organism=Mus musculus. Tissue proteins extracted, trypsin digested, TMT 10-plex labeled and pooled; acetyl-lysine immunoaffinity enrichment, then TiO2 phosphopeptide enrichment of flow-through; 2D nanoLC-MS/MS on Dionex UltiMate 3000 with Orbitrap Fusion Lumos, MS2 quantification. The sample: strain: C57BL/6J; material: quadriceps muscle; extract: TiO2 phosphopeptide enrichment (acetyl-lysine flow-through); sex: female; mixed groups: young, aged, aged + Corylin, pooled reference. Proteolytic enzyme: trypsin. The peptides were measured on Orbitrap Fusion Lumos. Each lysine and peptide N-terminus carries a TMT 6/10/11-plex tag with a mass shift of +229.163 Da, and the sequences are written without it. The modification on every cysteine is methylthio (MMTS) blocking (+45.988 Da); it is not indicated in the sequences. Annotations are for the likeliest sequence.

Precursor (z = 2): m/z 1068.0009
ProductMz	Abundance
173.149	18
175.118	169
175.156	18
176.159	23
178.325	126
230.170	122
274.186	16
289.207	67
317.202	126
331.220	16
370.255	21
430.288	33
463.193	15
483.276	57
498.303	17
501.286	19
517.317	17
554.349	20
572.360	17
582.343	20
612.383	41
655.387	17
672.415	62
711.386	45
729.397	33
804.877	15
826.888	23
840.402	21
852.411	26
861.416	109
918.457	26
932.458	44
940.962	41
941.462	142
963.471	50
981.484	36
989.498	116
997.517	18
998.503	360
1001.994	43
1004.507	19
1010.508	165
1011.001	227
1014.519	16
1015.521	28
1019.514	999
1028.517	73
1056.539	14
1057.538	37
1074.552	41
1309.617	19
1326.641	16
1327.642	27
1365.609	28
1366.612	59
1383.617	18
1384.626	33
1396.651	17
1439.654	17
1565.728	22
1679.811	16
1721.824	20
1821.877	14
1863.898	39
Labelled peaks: 175.12 y1; 331.22 y2; 430.29 y3; 672.42 y5; 1074.55 y9; 1326.64 y11; 317.20 b1; 655.39 y5-17; 1056.54 y9-18; 1309.62 y11-17; 483.28 b3-98; 582.34 b4-98; 711.39 b5-98; 963.47 b7-98; 1365.61 b11-98; 289.21 a1; 230.17 cleaved tag
First choice: SPS[Phospho]VEHDEASDLEVRR
ID confidence: leaning, 75%
Other candidates: S[Phospho]PSVEHDEASDLEVRR (doubtful, 20%)
Localization is not certain.
Protein: Smoothelin-like protein 2 (Smtnl2, Q8CI12) | Position in protein: 129-144 | Organism: Mus musculus